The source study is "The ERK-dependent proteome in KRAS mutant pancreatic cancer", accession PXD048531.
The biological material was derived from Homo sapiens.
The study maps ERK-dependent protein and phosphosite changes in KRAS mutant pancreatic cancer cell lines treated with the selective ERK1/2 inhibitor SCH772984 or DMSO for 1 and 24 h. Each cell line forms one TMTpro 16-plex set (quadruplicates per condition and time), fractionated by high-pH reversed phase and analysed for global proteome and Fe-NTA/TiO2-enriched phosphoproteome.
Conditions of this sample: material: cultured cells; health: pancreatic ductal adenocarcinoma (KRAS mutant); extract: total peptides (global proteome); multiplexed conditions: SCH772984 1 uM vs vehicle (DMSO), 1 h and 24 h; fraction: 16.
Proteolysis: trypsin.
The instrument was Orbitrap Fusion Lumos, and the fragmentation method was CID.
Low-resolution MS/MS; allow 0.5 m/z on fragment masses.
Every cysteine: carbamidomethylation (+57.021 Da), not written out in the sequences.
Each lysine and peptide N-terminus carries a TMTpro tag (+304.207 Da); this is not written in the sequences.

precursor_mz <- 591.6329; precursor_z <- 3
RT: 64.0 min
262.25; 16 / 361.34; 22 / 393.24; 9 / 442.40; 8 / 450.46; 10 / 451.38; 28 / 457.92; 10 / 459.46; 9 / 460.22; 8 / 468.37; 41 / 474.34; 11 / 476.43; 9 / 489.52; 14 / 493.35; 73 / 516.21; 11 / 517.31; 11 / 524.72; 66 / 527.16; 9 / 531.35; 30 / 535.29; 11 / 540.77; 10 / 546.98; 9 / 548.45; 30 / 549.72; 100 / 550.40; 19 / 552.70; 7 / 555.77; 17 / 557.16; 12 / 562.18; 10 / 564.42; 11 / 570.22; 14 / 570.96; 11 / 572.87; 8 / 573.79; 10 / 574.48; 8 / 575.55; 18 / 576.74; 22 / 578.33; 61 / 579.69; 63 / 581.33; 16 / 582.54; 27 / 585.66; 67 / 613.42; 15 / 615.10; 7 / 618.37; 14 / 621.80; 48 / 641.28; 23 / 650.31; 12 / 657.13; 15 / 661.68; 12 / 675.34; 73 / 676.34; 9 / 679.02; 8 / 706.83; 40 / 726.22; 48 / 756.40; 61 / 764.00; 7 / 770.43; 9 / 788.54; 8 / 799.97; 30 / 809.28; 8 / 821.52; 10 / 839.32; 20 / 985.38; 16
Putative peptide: M(+15.99)M(+15.99)ADEALGSGLVSR (secure, 99%)
Modifications: oxidation on M1 and oxidation on M2 | Chemical formula: C66[13C]7H126N18[15N]2O26S2 | Monoisotopic mass: 1771.8769 Da | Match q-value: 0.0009 | Source protein: Delta(3,5)-Delta(2,4)-dienoyl-CoA isomerase, mitochondrial (ECH1, Q13011) | Precursor neutral mass: 1771.877 Da | Order not shown by the fragments: M2-A3, D4-A6
Fragment matches:
262.25; 16 y2 / 361.34; 22 y3 / 393.24; 9 ? / 442.40; 8 ? / 450.46; 10 ? / 451.38; 28 ? / 457.92; 10 ? / 459.46; 9 ? / 460.22; 8 ? / 468.37; 41 ? / 474.34; 11 y4 / 476.43; 9 ? / 489.52; 14 ? / 493.35; 73 ? / 516.21; 11 ? / 517.31; 11 ? / 524.72; 66 ? / 527.16; 9 ? / 531.35; 30 y5 / 535.29; 11 ? / 540.77; 10 ? / 546.98; 9 ? / 548.45; 30 ? / 549.72; 100 b7 2+ / 550.40; 19 ? / 552.70; 7 y11 2+ / 555.77; 17 ? / 557.16; 12 ? / 562.18; 10 ? / 564.42; 11 ? / 570.22; 14 ? / 570.96; 11 ? / 572.87; 8 ? / 573.79; 10 ? / 574.48; 8 ? / 575.55; 18 ? / 576.74; 22 ? / 578.33; 61 b8 2+ / 579.69; 63 ? / 581.33; 16 b2-H2O / 582.54; 27 ? / 585.66; 67 prec-H2O 3+ / 613.42; 15 ? / 615.10; 7 ? / 618.37; 14 y6 / 621.80; 48 b9 2+ / 641.28; 23 ? / 650.31; 12 b10 2+ / 657.13; 15 ? / 661.68; 12 y13 2+ / 675.34; 73 y7 / 676.34; 9 y7 M+1 / 679.02; 8 ? / 706.83; 40 b11 2+ / 726.22; 48 ? / 756.40; 61 b12 2+ / 764.00; 7 ? / 770.43; 9 ? / 788.54; 8 y8 / 799.97; 30 b13 2+ / 809.28; 8 ? / 821.52; 10 ? / 839.32; 20 ? / 985.38; 16 b6